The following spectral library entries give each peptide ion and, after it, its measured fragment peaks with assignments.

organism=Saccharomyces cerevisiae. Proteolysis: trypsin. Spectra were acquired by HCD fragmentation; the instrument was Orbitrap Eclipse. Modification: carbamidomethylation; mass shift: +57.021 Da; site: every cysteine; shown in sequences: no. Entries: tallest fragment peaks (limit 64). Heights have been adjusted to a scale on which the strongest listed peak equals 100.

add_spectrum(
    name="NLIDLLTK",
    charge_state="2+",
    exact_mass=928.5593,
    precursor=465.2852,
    masses=[151.111,160.247,181.640,183.111,200.138,211.316,248.160,314.205,342.201,448.259,466.899,474.329,487.415,589.357,622.327,702.438],
    heights=[15,13,55,20,100,14,37,17,19,32,19,23,18,58,18,93],
    ion=["","","","","a2","","y2","","internal-LID","","","y4","","y5","","y6"]
)
ID confidence: 0.99

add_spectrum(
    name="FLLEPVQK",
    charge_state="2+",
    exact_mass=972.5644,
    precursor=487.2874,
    masses=[159.091,171.149,173.127,175.117,181.643,183.148,185.164,197.127,199.179,201.123,207.112,215.139,216.134,228.134,233.164,234.144,241.154,243.133,254.118,257.160,258.145,261.159,275.171,284.103,299.099,299.138,301.129,322.152,325.186,327.133,347.228,350.149,374.241,414.211,431.736,444.243,453.276,454.221,461.271,464.191,471.291,501.245,520.223,544.300,567.313,577.273,582.323,591.293,600.335,629.344,630.325,647.349,647.477,652.326,706.303,713.416,738.355,765.409,774.414,793.384,810.412,826.497,841.422,862.463],
    heights=[13,3,2,2,5,2,5,4,5,4,6,4,3,3,47,16,8,3,3,3,5,14,7,6,3,80,27,3,8,6,19,6,2,10,12,4,2,3,23,12,44,5,3,3,4,2,9,3,8,3,8,100,3,4,12,45,5,8,4,3,44,8,6,6],
    ion=["","","","","","","","","","","","","","","a2","","","","","y2-H2O","y2-NH3","b2","y2","","","","","","internal-PVQ","","","","b3","","","","","","","","y4","","","","","","b5-H2O","","b5","","","","","","","y6","","","","","","y7","",""]
)
ID confidence: 0.99